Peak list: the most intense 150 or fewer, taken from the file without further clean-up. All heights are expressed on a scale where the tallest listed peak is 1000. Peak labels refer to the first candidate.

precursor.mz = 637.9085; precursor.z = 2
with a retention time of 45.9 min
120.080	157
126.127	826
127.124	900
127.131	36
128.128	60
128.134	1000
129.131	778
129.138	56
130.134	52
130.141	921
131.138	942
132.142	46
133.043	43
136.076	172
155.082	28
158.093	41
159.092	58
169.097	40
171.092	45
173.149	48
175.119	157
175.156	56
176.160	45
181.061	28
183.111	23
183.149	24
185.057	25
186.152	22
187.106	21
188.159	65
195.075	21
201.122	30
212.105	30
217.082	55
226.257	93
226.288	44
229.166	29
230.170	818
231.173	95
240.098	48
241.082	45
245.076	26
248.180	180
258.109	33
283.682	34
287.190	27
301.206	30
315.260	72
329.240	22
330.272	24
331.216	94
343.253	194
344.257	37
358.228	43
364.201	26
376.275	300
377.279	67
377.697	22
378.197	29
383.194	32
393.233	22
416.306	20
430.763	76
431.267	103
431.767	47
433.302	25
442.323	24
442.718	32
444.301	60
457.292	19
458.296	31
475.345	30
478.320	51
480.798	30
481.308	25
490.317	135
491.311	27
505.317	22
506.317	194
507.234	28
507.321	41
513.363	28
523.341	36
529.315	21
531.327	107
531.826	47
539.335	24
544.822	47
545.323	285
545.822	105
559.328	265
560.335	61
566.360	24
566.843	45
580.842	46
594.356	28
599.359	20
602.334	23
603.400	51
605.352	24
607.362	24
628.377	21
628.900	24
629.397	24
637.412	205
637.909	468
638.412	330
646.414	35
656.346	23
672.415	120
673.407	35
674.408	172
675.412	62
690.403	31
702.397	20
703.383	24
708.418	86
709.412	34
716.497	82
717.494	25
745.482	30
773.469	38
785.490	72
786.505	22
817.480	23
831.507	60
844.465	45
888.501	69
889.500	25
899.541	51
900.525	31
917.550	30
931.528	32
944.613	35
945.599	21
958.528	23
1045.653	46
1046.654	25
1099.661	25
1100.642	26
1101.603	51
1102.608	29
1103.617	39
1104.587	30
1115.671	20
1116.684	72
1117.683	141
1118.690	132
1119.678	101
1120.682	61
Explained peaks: y1+ +K[TMT6plex] (376.275) | y2+ +N (490.317) | y3+ +I (603.400) | y4+ +L (716.497) | y5+ +D (831.507) | y6+ +L (944.613) | b1+ +[TMT6plex]-T (331.216) | b2+ +L (444.301) | b3+ +D (559.328) | b4+ +L (672.415) | b5+ +I (785.490) | b6+ +N (899.541) | a2+ (416.306) | a3+ (531.327) | prec-H2O++ (628.900) | prec-NH3++ (629.397) | prec++ (637.909) | whole tag (230.170) | tag reporter (126.127) | tag reporter (127.124) | tag reporter (127.131) | tag reporter (128.128) | tag reporter (128.134) | tag reporter (129.131) | tag reporter (129.138) | tag reporter (130.134) | tag reporter (130.141) | tag reporter (131.138) | tag reporter isotope (132.142) | whole tag isotope (231.173) | y1+ isotope (377.279) | b3+ isotope (560.335) | prec++ isotope (638.412) | y4+ isotope (717.494)
Best hit: [TMT6plex]-TLDLINK[TMT6plex] (prob. 99%)
PTMs: a TMT 6/10/11-plex tag on the N-terminus and a TMT 6/10/11-plex tag on K7
Mass error: +1.0 ppm
Cleavages seen: 6 of 6
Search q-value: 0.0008
Protein: Protein CIP2A (CIP2A, Q8TCG1)
Protein's organism: Homo sapiens
Precursor neutral mass: 1273.802 Da
Order not fixed by the main ion series: none

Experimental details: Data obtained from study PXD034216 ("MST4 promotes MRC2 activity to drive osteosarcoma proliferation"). The material is from Homo sapiens. The sample: strain: SaOS-2; material: osteosarcoma cells; tmt mix: MST4 overexpression and empty vector control, three replicates each. The peptides result from digestion with trypsin. MS/MS on Orbitrap Fusion, fragmentation by HCD.